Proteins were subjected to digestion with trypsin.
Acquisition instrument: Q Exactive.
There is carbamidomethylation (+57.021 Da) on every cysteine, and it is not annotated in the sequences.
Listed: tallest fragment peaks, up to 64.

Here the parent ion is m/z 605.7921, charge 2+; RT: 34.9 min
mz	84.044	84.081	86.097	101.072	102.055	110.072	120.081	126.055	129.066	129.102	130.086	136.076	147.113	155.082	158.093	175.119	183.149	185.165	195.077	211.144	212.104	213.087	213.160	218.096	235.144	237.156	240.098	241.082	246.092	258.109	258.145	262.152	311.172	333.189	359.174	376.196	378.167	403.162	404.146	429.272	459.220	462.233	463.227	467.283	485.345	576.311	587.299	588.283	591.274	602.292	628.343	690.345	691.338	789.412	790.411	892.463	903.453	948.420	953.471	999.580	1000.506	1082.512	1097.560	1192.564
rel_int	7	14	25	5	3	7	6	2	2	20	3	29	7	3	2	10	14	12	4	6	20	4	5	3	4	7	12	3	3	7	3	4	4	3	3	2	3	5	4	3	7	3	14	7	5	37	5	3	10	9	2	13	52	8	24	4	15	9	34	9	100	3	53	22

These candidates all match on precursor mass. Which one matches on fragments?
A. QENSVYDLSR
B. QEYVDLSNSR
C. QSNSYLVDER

Candidate B.

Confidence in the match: 0.99
Labelled peaks: {"175.119": "y1 +R", "262.152": "y2 +S", "376.196": "y3 +N", "463.227": "y4 +S", "576.311": "y5 +L", "691.338": "y6 +D", "790.411": "y7 +V", "953.471": "y8 +Y", "1082.512": "y9 +E", "258.109": "b2 +QE", "158.093": "y1-NH3", "240.098": "b2-H2O", "241.082": "b2-NH3", "403.162": "b3-H2O", "404.146": "b3-NH3", "101.072": "a1", "378.167": "internal YVD", "84.044": "immonium E-H2O", "86.097": "immonium L/I", "102.055": "immonium E", "136.076": "immonium Y"}